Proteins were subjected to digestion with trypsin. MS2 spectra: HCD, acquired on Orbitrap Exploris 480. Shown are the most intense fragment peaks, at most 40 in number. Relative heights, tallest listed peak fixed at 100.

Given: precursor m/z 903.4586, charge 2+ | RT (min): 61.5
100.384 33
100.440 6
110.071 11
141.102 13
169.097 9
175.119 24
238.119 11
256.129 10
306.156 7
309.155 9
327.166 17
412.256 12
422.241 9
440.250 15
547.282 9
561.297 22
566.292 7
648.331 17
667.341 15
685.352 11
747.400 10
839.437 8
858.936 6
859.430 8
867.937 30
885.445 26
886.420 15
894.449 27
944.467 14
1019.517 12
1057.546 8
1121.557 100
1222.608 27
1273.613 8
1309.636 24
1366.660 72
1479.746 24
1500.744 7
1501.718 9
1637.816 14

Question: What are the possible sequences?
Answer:
  APGTLGSTPNYVTGEVSR | 0.99

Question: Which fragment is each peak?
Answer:
ion	m/z
y10	1121.56
y13	1366.66
y17++	867.94
y11	1222.61
precursor-H2O++	894.45
y1	175.12
y12	1309.64
y14	1479.75
y6	648.33
b4	327.17
b8-H2O	667.34
b5	440.25
y16	1637.82
a2	141.10
a5	412.26
b8	685.35
internal PGT-H2O	238.12
y7	747.40
internal PGT	256.13
b4-H2O	309.16
y5	547.28
b2	169.10
b5-H2O	422.24
y17-NH3++	859.43
b7-H2O	566.29
y17-H2O++	858.94

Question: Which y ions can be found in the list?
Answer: y1, y5, y6, y7, y10, y11, y12, y13, y14, y16 and y17.

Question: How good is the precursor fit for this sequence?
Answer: The m/z should be 903.4550 in theory, so the error is +3.9 ppm.

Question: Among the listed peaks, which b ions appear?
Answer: b2, b4, b5 and b8.